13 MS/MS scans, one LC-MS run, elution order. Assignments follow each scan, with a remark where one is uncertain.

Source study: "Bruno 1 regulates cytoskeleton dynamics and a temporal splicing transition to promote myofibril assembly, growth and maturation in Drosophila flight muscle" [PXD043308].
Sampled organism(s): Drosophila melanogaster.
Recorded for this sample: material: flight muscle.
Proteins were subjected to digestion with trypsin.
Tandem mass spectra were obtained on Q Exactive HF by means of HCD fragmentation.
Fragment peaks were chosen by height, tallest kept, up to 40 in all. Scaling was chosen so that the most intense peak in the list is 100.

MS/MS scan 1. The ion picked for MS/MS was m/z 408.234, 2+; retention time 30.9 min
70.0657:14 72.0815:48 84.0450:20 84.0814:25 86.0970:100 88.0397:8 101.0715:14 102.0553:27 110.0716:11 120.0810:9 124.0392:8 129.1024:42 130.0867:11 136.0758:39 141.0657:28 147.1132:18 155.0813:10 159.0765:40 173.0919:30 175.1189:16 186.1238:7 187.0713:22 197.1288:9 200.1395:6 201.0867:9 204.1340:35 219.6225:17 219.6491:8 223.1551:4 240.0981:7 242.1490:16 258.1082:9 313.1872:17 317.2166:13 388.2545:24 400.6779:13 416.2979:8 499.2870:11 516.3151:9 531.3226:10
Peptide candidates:
1. GEIQAIGK (0.98)
Modifications: none
Molecular formula: C35H62N10O12
Share of listed intensity explained: 58%
Species: Drosophila melanogaster
Observed mass: 814.453 Da
Assigned peaks: 84.05 Imm-E-H2O, 84.08 Imm-K-NH3, 86.10 Imm-L/I, 101.07 Imm-Q, 102.06 Imm-E, 129.10 y1-H2O, 130.09 y1-NH3, 147.11 y1, 159.08 a2, 186.12 y2-H2O, 187.07 b2, 204.13 y2, 242.15 int(AIG), 313.19 int(IQA), 317.22 y3, 388.25 y4, 499.29 y5-NH3, 516.32 y5

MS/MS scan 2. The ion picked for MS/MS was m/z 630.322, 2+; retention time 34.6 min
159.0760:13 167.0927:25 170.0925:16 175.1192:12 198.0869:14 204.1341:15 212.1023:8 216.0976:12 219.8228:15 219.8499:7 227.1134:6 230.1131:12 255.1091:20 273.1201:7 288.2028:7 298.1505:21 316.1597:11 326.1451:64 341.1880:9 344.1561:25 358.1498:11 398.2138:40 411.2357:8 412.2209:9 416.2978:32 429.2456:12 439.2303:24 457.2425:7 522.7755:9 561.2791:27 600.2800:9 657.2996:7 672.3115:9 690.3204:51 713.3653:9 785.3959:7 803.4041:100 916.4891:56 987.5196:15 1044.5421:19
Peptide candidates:
1. QSQLQTTPNSR (0.75)
Observed mass: 1258.629 Da
Assigned peaks: 175.12 y1, 198.09 b2-H2O, 212.10 int(PN), 216.10 b2, 230.11 int(QT), 316.16 a3, 326.15 b3-H2O, 344.16 b3, 429.25 a4, 439.23 b4-H2O, 457.24 b4, 522.78 y9++, 785.40 y7-H2O, 803.40 y7, 916.49 y8, 1044.54 y9

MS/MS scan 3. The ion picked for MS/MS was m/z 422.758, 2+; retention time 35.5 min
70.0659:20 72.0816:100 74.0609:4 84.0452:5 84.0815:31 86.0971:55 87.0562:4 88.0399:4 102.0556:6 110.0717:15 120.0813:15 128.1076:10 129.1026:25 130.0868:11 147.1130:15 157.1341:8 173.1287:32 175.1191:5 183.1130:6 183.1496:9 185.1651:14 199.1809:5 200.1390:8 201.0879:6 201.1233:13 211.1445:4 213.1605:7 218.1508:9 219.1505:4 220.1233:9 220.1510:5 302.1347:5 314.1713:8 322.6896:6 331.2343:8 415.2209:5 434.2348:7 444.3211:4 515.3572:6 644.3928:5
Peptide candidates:
1. VTEALIAK (0.90)
Modifications: none
Molecular formula: C38H69N9O12
Share of listed intensity explained: 71%
Species: Drosophila melanogaster
Observed mass: 843.501 Da
Assigned peaks: 72.08 Imm-V, 74.06 Imm-T, 84.05 Imm-E-H2O, 84.08 Imm-K-NH3, 86.10 Imm-L/I, 102.06 Imm-E, 129.10 y1-H2O, 130.09 y1-NH3, 147.11 y1, 173.13 a2, 183.11 b2-H2O, 200.14 y2-H2O, 201.09 int(EA), 201.12 b2, 218.15 y2, 302.13 int(TEA), 314.17 int(EAL), 331.23 y3, 415.22 int(TEAL), 444.32 y4, 515.36 y5, 644.39 y6

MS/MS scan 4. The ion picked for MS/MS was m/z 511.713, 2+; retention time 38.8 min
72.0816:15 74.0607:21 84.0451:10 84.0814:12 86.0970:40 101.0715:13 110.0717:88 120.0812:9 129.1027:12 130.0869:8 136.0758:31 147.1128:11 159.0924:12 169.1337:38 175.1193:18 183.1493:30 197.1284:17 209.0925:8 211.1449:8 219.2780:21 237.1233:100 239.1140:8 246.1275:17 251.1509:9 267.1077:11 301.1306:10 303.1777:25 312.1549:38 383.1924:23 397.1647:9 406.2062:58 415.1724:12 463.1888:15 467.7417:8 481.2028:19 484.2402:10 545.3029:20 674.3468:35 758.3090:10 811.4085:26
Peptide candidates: unidentified
Observed mass: 1021.411 Da

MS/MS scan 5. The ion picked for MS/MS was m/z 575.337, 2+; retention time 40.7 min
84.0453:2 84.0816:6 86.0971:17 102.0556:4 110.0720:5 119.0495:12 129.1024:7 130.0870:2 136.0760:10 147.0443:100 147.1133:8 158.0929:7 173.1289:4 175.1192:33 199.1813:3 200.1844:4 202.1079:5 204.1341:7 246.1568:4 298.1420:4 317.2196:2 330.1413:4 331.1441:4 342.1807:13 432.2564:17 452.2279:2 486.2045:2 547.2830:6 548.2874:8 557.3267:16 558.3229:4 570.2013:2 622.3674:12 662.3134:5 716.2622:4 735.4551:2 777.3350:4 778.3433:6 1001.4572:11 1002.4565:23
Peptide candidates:
1. ESVVLPIQHK (0.70)
Observed mass: 1148.659 Da
Assigned peaks: 84.05 Imm-E-H2O, 84.08 Imm-K-NH3, 86.10 Imm-L/I, 102.06 a1, 110.07 Imm-H, 129.10 y1-H2O, 130.09 y1-NH3, 147.11 y1, 298.14 b3-H2O, 622.37 y5, 735.46 y6

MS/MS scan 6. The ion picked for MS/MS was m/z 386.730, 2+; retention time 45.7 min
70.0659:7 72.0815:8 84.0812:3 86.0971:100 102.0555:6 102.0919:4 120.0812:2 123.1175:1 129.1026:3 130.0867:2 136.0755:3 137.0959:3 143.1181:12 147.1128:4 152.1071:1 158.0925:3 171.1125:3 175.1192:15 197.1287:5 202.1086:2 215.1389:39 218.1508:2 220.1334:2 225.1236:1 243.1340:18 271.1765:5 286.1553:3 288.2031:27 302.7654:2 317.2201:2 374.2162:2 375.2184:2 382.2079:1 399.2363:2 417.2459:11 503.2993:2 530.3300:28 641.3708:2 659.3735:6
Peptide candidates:
1. ELLAQAK (0.65)
Observed mass: 771.445 Da
Assigned peaks: 84.08 Imm-K-NH3, 86.10 Imm-L/I, 102.06 a1, 129.10 y1-H2O, 130.09 y1-NH3, 147.11 y1, 215.14 a2, 218.15 y2, 225.12 b2-H2O, 243.13 b2, 399.24 y4-H2O, 417.25 y4, 530.33 y5

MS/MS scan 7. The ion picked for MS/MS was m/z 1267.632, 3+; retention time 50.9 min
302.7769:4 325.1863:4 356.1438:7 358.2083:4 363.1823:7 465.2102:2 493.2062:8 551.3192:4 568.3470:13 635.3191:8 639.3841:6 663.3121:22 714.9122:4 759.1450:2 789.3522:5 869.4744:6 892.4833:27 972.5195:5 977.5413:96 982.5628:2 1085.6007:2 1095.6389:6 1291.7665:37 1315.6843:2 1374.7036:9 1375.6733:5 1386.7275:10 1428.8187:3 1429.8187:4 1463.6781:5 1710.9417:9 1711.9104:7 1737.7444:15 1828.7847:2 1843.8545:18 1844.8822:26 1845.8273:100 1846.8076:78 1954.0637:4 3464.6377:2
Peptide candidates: not identified
Observed mass: 3799.874 Da

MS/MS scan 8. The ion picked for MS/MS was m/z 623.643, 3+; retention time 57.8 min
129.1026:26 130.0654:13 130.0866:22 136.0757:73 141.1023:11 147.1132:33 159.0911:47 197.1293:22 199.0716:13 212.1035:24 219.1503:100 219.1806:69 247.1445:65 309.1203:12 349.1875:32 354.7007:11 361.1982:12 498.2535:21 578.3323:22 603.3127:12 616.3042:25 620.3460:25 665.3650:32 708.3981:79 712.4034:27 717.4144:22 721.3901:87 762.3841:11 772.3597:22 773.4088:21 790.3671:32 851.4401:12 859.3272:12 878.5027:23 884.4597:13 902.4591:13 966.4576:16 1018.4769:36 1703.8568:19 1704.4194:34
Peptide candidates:
1. GSRSIDSSLDWSANFVK (0.99)
Modifications: none
Molecular formula: C81H125N23O28
Share of listed intensity explained: 29%
Observed mass: 1867.907 Da
Assigned peaks: 129.10 y1-H2O, 130.09 y1-NH3, 147.11 y1, 159.09 Imm-W, 197.13 y3++, 578.33 y5, 616.30 b6, 665.37 y6, 772.36 b8-H2O, 790.37 b8, 851.44 y7, 966.46 y8, 1018.48 b10

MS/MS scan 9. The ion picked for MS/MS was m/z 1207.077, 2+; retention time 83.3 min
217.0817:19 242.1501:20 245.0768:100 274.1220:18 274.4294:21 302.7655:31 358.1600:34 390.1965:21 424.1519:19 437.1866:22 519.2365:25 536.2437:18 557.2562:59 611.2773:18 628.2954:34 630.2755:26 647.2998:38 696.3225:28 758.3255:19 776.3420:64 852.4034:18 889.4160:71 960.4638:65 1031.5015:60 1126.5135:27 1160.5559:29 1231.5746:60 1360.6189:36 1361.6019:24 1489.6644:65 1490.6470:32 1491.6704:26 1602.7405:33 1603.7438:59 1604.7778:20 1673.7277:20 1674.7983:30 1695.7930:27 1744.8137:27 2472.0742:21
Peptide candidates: no confident match
Observed mass: 2412.139 Da

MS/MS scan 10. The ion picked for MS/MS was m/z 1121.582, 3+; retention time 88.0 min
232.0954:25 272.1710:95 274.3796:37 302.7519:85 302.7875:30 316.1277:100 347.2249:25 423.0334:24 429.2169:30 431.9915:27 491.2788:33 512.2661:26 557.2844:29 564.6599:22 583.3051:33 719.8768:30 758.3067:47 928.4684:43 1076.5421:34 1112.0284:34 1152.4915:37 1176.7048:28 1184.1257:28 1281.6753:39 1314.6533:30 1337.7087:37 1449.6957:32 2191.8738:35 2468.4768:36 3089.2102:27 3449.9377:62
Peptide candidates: no reliable match
Observed mass: 3361.724 Da

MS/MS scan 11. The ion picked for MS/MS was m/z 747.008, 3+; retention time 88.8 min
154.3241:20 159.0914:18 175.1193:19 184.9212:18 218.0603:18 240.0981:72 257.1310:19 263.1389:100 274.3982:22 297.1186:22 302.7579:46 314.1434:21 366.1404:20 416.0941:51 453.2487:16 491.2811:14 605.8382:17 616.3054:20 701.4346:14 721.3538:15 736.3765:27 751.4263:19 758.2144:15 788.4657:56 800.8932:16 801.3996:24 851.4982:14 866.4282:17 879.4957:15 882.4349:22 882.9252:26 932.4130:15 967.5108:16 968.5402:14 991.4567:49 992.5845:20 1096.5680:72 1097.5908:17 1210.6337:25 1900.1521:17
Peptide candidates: unknown
Observed mass: 2238.002 Da

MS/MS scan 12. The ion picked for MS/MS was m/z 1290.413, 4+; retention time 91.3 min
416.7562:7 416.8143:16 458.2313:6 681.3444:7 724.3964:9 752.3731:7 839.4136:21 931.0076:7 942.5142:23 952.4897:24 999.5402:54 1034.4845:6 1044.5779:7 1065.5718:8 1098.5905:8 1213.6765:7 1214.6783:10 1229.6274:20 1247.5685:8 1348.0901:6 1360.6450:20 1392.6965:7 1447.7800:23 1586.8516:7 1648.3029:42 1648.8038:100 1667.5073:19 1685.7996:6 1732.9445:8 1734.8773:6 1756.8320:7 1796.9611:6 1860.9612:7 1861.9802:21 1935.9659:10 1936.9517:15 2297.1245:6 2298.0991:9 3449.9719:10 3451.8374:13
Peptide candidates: unidentified
Observed mass: 5157.623 Da

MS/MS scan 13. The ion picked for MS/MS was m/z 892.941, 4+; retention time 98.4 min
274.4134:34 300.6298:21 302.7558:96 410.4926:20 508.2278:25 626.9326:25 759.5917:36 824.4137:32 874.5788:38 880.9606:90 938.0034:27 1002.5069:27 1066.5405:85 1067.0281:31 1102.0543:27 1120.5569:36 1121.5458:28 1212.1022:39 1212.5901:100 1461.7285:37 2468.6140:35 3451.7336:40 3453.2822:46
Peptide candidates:
1. EVQQNFAESLGYAEEIIWDLLSHEQHDVLR (0.60)
Observed mass: 3567.735 Da
Assigned peaks: 824.41 y13++, 880.96 y14++, 1066.54 y17++, 1102.05 y18++, 1120.56 y9, 1212.10 y20++, 1461.73 y12